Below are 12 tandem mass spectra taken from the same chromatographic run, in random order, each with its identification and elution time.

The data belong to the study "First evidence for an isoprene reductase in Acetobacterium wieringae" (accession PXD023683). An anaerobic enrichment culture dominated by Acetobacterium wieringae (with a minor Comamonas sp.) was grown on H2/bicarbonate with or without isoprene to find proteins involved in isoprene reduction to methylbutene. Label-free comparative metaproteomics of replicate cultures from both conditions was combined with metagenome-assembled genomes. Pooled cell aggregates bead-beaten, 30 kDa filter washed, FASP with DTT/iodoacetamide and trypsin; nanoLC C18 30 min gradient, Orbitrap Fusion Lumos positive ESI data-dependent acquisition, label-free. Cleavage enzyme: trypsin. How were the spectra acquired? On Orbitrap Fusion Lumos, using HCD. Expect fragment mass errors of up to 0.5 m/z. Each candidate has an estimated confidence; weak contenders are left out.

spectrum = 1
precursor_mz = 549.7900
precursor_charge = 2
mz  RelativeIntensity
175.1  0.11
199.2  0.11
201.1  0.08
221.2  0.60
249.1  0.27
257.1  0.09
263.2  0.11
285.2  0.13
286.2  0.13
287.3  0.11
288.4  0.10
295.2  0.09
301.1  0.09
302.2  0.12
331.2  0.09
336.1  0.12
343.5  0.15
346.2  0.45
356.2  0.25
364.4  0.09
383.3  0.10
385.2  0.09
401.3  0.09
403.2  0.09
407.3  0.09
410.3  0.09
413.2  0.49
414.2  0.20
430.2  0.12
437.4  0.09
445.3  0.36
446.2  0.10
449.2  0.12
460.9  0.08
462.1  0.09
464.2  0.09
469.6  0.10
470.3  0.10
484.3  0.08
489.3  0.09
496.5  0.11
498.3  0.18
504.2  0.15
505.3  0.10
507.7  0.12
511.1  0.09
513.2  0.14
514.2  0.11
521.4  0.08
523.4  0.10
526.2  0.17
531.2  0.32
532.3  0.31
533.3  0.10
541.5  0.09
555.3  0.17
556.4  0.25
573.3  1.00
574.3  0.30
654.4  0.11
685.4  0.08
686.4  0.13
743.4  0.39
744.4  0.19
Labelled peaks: 175.1 = y1 +R, 346.2 = y3 +GN, 445.3 = y4 +V, 573.3 = y5 +Q, 686.4 = y6 +I, 743.4 = y7 +G, 356.2 = b3 +(pyro)-QIM, 413.2 = b4 +G, 526.2 = b5 +I, 654.4 = b6 +Q, 446.2 = y4 13C, 574.3 = y5 13C, 744.4 = y7 13C
Possible peptides:
- (pyro)-QIMGIQVGNR (confidence 0.99)
Recorded at 37.0 min

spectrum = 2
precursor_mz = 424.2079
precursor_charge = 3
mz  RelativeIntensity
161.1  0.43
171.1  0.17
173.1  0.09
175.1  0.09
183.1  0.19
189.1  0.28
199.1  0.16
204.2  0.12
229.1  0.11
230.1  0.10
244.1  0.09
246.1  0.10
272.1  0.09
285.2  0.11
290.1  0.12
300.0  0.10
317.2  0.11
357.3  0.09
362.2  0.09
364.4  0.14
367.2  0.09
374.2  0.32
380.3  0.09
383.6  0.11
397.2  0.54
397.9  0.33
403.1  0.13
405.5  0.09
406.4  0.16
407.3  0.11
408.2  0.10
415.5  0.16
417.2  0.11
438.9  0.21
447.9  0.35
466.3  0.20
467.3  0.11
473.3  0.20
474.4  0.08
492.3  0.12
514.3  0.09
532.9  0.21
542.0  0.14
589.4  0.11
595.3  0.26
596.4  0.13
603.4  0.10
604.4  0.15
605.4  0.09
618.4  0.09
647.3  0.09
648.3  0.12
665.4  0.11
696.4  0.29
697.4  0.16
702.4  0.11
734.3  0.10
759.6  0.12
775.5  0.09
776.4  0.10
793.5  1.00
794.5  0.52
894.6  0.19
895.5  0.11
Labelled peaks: 466.3 = y3 +YRK, 595.3 = y4 +E, 696.4 = y5 +T, 793.5 = y6 +P, 397.2 = y6^2, 447.9 = y7^2 +T, 542.0 = y9^2 +GM, 189.1 = b2 +ST, 246.1 = b3 +G, 403.1 = b8^2, 285.2 = y2-H2O, 161.1 = a2, 596.4 = y4 13C, 697.4 = y5 13C, 794.5 = y6 13C
Possible peptides:
- STGMTPTEYRK (confidence 0.99)
Recorded at 23.6 min

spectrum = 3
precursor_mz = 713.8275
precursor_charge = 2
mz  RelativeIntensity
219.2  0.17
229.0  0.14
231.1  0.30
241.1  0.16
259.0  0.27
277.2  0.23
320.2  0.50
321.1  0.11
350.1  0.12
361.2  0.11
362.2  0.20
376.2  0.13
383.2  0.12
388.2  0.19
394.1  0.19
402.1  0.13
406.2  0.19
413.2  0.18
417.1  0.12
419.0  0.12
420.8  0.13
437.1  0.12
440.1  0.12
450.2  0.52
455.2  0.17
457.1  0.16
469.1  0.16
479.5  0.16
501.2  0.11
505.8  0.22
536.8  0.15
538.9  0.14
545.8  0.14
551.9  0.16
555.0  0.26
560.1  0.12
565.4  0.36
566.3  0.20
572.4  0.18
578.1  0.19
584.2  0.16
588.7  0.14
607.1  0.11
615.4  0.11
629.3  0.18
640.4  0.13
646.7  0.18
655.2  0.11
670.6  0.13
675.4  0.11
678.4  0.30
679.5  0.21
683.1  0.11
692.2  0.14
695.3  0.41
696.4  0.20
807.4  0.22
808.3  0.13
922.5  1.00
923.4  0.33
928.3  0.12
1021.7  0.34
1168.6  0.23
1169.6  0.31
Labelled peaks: 450.2 = y4, 565.4 = y5 +D, 678.4 = y6 +I, 807.4 = y7 +E, 922.5 = y8 +D, 1021.7 = y9 +V, 1168.6 = y10 +F, 259.0 = b2 +EE, 406.2 = b3 +F, 241.1 = b2-H2O, 388.2 = b3-H2O, 231.1 = a2, 808.3 = y7 13C, 923.4 = y8 13C
Possible peptides:
- EEFVDEIDGFAR (confidence 0.99)
Recorded at 36.9 min

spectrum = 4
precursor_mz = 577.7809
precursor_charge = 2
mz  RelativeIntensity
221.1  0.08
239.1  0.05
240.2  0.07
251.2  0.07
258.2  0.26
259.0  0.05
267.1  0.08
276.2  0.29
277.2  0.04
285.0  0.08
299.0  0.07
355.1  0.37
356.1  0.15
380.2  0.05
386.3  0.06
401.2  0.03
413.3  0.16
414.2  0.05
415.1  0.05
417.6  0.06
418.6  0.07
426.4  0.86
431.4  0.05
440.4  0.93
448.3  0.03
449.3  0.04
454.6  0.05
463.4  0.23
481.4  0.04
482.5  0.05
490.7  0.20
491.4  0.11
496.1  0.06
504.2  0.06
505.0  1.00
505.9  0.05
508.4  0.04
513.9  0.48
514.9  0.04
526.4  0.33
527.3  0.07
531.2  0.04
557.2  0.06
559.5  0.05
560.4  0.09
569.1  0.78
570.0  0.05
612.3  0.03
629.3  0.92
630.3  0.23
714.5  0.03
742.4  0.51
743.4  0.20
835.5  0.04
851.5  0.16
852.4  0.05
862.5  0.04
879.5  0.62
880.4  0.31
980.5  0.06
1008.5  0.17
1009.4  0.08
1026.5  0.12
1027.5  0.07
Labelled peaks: 276.2 = y2 +EK, 413.3 = y3 +H, 526.4 = y4 +L, 463.4 = y7^2 +RQD, 386.3 = b4, 629.3 = b6 +QD, 742.4 = b7 +L, 879.5 = b8 +H, 440.4 = b8^2, 1008.5 = b9 +E, 505.0 = b9^2, 258.2 = y2-H2O, 508.4 = y4-H2O, 612.3 = b6-NH3, 862.5 = b8-NH3, 851.5 = a8, 980.5 = a9, 569.1 = p-H2O^2, 414.2 = y3 13C, 527.3 = y4 13C, 630.3 = b6 13C, 743.4 = b7 13C, 880.4 = b8 13C, 1009.4 = b9 13C
Possible peptides:
- GGDRQDLHEK (confidence 0.99)
Recorded at 18.7 min

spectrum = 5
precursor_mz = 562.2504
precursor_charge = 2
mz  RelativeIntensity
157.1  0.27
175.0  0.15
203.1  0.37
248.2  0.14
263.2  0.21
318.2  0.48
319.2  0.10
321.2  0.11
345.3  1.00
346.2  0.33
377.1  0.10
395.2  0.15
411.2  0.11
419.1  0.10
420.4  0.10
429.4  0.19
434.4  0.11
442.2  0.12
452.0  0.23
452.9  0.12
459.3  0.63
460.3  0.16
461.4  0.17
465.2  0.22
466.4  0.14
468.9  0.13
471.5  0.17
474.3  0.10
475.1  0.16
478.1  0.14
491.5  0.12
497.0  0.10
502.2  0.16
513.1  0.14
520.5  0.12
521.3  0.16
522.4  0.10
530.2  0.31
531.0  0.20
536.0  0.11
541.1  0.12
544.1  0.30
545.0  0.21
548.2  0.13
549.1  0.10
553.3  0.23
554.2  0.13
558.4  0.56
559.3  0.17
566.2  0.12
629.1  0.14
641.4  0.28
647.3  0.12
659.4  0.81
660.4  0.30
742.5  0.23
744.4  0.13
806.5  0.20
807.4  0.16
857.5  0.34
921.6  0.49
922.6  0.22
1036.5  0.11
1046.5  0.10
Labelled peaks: 248.2 = y2 +TK, 345.3 = y3 +P, 459.3 = y4 +N, 558.4 = y5 +V, 659.4 = y6 +T, 806.5 = y7 +M(ox), 921.6 = y8 +D, 461.4 = y8^2, 1036.5 = y9 +D, 203.1 = b2 +SD, 318.2 = b3 +D, 465.2 = b4 +M(ox), 566.2 = b5 +T, 442.2 = y4-NH3, 641.4 = y6-H2O, 548.2 = b5-H2O, 647.3 = b6-H2O, 553.3 = p-H2O^2, 460.3 = y4 13C, 559.3 = y5 13C, 660.4 = y6 13C, 922.6 = y8 13C
Possible peptides:
- SDDM(ox)TVNPTK (confidence 0.99)
Recorded at 21.8 min

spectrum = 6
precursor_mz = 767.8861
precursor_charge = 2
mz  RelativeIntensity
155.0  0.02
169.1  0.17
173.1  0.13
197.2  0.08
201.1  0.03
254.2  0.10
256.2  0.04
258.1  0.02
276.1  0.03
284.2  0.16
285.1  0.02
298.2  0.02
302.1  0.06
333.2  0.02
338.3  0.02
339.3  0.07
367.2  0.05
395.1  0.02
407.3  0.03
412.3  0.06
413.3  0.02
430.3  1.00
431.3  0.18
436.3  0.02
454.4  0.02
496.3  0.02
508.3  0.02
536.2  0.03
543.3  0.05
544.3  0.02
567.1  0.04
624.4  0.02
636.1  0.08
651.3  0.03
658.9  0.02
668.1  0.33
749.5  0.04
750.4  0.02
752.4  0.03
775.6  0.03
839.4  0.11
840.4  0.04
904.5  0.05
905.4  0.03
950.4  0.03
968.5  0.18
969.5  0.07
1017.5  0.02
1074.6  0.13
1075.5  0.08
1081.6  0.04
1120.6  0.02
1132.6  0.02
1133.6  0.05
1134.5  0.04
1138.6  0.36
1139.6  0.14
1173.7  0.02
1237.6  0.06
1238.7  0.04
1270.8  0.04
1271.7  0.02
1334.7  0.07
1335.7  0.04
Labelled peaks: 407.3 = y3 +M(ox)LK, 536.2 = y4 +E, 651.3 = y5 +D, 752.4 = y6 +T, 839.4 = y7 +S, 968.5 = y8 +E, 1081.6 = y9 +I, 1138.6 = y10 +G, 1237.6 = y11 +V, 1334.7 = y12 +P, 668.1 = y12^2, 201.1 = b2 +SI, 298.2 = b3 +P, 950.4 = y8-H2O, 1120.6 = y10-H2O, 436.3 = b5-H2O, 173.1 = a2, 840.4 = y7 13C, 969.5 = y8 13C, 1139.6 = y10 13C, 1238.7 = y11 13C, 1335.7 = y12 13C
Possible peptides:
- SIPVGIESTDEM(ox)LK (confidence 0.99)
Recorded at 32.3 min

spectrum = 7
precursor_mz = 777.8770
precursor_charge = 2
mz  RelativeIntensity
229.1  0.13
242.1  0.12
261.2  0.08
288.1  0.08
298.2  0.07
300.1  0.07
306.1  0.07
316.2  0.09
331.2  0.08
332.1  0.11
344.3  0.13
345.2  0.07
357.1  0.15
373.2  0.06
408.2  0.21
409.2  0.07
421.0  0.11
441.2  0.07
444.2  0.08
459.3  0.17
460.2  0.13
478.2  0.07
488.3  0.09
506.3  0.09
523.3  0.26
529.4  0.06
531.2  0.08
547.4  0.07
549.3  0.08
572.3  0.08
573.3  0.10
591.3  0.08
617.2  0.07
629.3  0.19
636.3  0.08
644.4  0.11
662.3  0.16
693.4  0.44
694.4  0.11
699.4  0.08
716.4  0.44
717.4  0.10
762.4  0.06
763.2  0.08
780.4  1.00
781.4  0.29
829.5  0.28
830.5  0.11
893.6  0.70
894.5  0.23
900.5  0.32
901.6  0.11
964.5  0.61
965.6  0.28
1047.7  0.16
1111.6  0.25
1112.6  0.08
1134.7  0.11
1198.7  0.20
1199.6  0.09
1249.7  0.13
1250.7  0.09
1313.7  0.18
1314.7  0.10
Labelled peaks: 261.2 = y2 +NK, 408.2 = y3 +M(ox), 523.3 = y4 +D, 636.3 = y5 +I, 693.4 = y6 +G, 780.4 = y7 +S, 893.6 = y8 +I, 964.5 = y9 +A, 1111.6 = y10 +F, 1198.7 = y11 +S, 1313.7 = y12 +D, 242.1 = b3 +GAL, 357.1 = b4 +D, 444.2 = b5 +S, 591.3 = b6 +F, 662.3 = b7 +A, 506.3 = y4-NH3, 762.4 = y7-H2O, 547.4 = y10-H2O^2, 573.3 = b6-H2O, 644.4 = b7-H2O, 409.2 = y3 13C, 694.4 = y6 13C, 781.4 = y7 13C, 894.5 = y8 13C, 965.6 = y9 13C, 1112.6 = y10 13C, 1199.6 = y11 13C, 1314.7 = y12 13C
Possible peptides:
- GALDSFAISGIDM(ox)NK (confidence 0.99)
Recorded at 36.0 min

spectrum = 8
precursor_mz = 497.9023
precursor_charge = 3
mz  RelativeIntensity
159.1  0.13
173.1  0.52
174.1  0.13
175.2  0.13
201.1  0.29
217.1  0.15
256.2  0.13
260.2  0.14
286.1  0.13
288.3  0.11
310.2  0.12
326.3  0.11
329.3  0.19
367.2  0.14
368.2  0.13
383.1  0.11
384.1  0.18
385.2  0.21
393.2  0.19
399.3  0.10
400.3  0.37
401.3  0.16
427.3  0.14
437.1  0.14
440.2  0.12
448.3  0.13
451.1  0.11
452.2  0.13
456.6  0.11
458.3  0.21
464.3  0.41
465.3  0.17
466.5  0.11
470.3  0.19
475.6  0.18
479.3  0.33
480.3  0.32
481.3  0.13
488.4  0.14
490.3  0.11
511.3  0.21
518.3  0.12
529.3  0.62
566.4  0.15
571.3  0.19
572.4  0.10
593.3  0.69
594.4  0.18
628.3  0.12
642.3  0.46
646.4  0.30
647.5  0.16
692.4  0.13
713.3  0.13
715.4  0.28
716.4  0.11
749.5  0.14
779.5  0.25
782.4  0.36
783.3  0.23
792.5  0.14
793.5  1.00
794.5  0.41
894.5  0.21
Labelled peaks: 175.2 = y1 +R, 393.2 = y3 +AM(ox), 464.3 = y4 +A, 593.3 = y5 +E, 692.4 = y6 +V, 779.5 = y7 +S, 518.3 = y10^2 +NAA, 571.3 = b5, 642.3 = b6 +A, 713.3 = b7 +A, 782.4 = b8-H2O, 201.1 = a2, 465.3 = y4 13C, 594.4 = y5 13C, 783.3 = b8-H2O 13C
Possible peptides:
- MPDLNAASVEAAM(ox)R (confidence 0.99)
Recorded at 31.9 min

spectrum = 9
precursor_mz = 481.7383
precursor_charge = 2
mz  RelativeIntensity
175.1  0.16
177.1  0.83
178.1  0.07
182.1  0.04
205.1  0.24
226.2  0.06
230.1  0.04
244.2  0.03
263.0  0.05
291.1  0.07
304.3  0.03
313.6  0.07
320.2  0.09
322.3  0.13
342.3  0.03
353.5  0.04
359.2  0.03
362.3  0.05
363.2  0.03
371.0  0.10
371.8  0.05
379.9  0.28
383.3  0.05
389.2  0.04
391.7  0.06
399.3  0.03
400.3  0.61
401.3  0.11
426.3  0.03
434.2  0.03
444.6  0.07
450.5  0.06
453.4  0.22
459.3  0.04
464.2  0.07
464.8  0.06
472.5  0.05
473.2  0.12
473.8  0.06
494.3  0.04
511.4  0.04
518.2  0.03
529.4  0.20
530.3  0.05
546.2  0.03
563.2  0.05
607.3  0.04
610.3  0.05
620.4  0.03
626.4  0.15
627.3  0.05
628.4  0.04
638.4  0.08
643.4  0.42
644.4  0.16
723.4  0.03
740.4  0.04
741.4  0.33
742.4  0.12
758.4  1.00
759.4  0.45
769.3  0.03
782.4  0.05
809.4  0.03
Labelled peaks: 175.1 = y1 +R, 400.3 = y3 +PK, 529.4 = y4 +E, 643.4 = y5 +N, 322.3 = y5^2, 758.4 = y6 +D, 379.9 = y6^2, 453.4 = y7^2 +F, 205.1 = b2 +GF, 320.2 = b3 +D, 434.2 = b4 +N, 563.2 = b5 +E, 383.3 = y3-NH3, 511.4 = y4-H2O, 626.4 = y5-NH3, 740.4 = y6-H2O, 741.4 = y6-NH3, 546.2 = b5-NH3, 177.1 = a2, 401.3 = y3 13C, 530.3 = y4 13C, 627.3 = y5-NH3 13C, 644.4 = y5 13C, 742.4 = y6-NH3 13C, 759.4 = y6 13C
Possible peptides:
- GFDNEPKR (confidence 0.99)
Recorded at 21.5 min

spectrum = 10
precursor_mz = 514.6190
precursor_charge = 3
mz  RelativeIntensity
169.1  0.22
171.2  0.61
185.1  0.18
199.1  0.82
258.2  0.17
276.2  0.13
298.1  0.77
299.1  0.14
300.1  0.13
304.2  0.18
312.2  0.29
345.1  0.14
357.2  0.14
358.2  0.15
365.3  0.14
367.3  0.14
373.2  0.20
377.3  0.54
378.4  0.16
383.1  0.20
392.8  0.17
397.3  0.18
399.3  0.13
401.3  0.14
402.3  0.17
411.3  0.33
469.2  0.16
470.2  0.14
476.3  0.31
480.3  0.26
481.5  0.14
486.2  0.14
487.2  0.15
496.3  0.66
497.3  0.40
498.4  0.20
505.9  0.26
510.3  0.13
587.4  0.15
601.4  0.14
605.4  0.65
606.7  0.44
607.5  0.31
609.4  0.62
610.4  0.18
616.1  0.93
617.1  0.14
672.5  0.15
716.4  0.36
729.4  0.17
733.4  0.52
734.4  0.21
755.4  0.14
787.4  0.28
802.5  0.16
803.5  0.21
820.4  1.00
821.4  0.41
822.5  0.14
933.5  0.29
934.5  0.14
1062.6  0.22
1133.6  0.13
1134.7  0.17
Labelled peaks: 276.2 = y2 +EK, 377.3 = y3 +T, 476.3 = y4 +V, 605.4 = y5 +E, 733.4 = y6 +Q, 367.3 = y6^2, 820.4 = y7 +S, 933.5 = y8 +L, 1062.6 = y9 +E, 1133.6 = y10 +A, 616.1 = y11^2 +P, 672.5 = y12^2 +I, 199.1 = b2 +VV, 312.2 = b3 +I, 480.3 = b5 +PA, 609.4 = b6 +E, 469.2 = b9^2 +LSQ, 258.2 = y2-H2O, 587.4 = y5-H2O, 716.4 = y6-NH3, 802.5 = y7-H2O, 171.2 = a2, 378.4 = y3 13C, 610.4 = b6 13C, 734.4 = y6 13C, 821.4 = y7 13C, 934.5 = y8 13C
Possible peptides:
- VVIPAELSQEVTEK (confidence 0.99)
Recorded at 34.8 min

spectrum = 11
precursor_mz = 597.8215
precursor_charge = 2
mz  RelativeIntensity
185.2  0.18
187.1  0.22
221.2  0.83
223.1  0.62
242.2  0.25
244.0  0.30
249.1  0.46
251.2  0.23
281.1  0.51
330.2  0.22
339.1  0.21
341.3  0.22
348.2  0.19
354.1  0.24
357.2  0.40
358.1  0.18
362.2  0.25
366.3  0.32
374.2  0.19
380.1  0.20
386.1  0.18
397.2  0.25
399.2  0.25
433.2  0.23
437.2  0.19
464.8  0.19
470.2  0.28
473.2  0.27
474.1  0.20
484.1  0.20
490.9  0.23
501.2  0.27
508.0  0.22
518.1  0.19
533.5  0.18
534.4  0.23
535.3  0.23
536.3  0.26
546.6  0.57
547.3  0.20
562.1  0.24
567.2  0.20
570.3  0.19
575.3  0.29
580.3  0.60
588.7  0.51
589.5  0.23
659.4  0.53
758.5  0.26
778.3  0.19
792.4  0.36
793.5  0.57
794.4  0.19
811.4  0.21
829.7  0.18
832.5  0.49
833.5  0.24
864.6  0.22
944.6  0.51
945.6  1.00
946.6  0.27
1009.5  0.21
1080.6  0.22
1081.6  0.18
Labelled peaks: 362.2 = y4, 433.2 = y5 +A, 546.6 = y6 +L, 659.4 = y7 +I, 758.5 = y8 +V, 829.7 = y9 +A, 944.6 = y10 +D, 251.2 = b2 +SY, 366.3 = b3 +D, 437.2 = b4 +A, 536.3 = b5 +V, 348.2 = b3-H2O, 223.1 = a2, 588.7 = p-H2O^2
Possible peptides:
- SYDAVILATGGK (confidence 0.99)
Recorded at 32.8 min

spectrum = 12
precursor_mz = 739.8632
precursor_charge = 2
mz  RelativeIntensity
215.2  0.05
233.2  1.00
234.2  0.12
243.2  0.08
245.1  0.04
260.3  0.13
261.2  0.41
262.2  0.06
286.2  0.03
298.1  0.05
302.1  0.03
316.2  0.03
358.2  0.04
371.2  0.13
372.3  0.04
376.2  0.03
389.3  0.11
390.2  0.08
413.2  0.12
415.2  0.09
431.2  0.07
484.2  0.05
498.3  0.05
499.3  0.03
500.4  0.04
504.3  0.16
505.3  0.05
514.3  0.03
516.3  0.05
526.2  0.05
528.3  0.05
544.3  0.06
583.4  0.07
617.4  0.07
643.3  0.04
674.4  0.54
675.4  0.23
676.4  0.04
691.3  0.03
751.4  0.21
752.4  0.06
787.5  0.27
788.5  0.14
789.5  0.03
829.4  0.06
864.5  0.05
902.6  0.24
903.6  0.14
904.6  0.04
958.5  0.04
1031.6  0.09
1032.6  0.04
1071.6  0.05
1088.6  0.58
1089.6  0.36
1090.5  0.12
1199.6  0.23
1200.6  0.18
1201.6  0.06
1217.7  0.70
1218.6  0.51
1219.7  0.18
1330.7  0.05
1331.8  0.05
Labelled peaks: 261.2 = y2 +NK, 376.2 = y3 +D, 751.4 = y6 +PYD, 864.5 = y7 +I, 389.3 = b3 +EMQ, 358.2 = y3-H2O, 1331.8 = y11-H2O, 371.2 = b3-H2O, 484.2 = b4-H2O, 233.2 = a2, 1218.6 = y10 or b10, 752.4 = y6 13C
Possible peptides:
- EMQLLIPYDDNK (confidence 0.99)
Recorded at 36.8 min